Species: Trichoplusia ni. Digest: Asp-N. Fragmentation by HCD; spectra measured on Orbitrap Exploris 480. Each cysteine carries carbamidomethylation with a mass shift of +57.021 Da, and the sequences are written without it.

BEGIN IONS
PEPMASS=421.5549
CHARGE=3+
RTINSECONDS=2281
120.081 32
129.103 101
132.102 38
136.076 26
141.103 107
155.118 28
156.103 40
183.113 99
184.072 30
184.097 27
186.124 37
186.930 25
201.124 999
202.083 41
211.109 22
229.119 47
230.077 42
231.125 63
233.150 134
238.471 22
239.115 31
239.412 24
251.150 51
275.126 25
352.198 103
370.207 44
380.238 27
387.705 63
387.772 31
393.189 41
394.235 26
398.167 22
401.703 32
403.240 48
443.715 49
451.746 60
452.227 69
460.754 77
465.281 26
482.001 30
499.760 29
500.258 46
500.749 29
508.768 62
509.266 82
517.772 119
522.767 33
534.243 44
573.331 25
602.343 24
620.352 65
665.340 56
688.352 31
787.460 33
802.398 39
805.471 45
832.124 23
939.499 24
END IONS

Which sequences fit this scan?
DLNDGKHLHTL
Match confidence: confident

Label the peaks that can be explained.
132.102: y1 +L, 233.150: y2 +T, 370.207: y3 +H, 620.352: y5 +HL, 805.471: y7 +GK, 403.240: y7^2, 460.754: y8^2 +D, 517.772: y9^2 +N, 229.119: b2 +DL, 352.198: y3-H2O, 465.281: y4-H2O, 602.343: y5-H2O, 787.460: y7-H2O, 394.235: y7-H2O^2, 451.746: y8-H2O^2, 508.768: y9-H2O^2, 509.266: y9-NH3^2, 211.109: b2-H2O, 201.124: a2, 186.124: int. GK, 202.083: int. ND-CO, 230.077: int. ND, 239.115: int. HT, 251.150: int. HL

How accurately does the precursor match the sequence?
Taking 421.5544 as the calculated m/z, the error equals +1.1 ppm.

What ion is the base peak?
Ion a2 is the peak at m/z 201.124: the first 2 residues (DL), charge 1+, minus CO.

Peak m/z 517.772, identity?
That's y9^2 at m/z 517.772, in other words the last 9 residues (NDGKHLHTL), charge 2+.

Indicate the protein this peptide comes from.
Small ribosomal subunit protein RACK1 (LOC113499550, A0A7E5W5F8), residues 220 to 230.